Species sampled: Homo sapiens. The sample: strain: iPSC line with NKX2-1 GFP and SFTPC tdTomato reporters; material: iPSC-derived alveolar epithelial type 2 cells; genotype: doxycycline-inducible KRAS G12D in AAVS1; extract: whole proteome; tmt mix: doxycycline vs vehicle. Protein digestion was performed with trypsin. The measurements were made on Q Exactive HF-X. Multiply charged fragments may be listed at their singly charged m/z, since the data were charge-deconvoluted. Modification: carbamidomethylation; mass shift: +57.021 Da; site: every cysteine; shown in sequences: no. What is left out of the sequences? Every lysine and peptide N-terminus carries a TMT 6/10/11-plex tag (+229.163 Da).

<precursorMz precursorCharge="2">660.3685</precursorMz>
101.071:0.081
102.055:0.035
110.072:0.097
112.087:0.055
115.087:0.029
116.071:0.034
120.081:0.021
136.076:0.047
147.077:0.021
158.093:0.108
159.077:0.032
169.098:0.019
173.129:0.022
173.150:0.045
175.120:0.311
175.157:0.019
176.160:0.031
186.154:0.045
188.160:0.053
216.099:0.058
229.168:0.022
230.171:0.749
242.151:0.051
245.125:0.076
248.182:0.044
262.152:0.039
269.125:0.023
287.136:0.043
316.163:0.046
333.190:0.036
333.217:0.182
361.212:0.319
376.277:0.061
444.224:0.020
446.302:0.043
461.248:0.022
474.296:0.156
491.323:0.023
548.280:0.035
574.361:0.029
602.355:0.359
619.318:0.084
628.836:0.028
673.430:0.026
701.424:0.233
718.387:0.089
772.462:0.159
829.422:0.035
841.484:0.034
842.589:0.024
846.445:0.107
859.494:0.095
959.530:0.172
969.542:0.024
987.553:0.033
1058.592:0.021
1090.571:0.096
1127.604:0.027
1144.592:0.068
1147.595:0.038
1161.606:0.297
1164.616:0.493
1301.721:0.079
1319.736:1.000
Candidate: MLQVASQASR (confidence 0.99)
Modifications: only the fixed ones; Intensity explained: 74%; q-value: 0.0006; Species: Homo sapiens
Fragment ions: 175.120 = y1 | 262.152 = y2 | 333.190 = y3 | 461.248 = y4 | 548.280 = y5 | 619.318 = y6 | 718.387 = y7 | 846.445 = y8 | 959.530 = y9 | 361.212 = b1 | 474.296 = b2 | 602.355 = b3 | 701.424 = b4 | 772.462 = b5 | 859.494 = b6 | 987.553 = b7 | 1058.592 = b8 | 158.093 = y1-NH3 | 245.125 = y2-NH3 | 316.163 = y3-NH3 | 444.224 = y4-NH3 | 829.422 = y8-NH3 | 841.484 = b6-H2O | 969.542 = b7-H2O | 1127.604 = b9-H2O | 333.217 = a1 | 446.302 = a2 | 574.361 = a3 | 673.430 = a4 | 1319.736 = p | 159.077 = int. AS | 216.099 = int. SQ | 242.151 = int. LQ | 269.125 = int. ASQ-H2O | 287.136 = int. ASQ | 101.071 = immonium Q | 112.087 = immonium R-NH3 | 230.171 = whole tag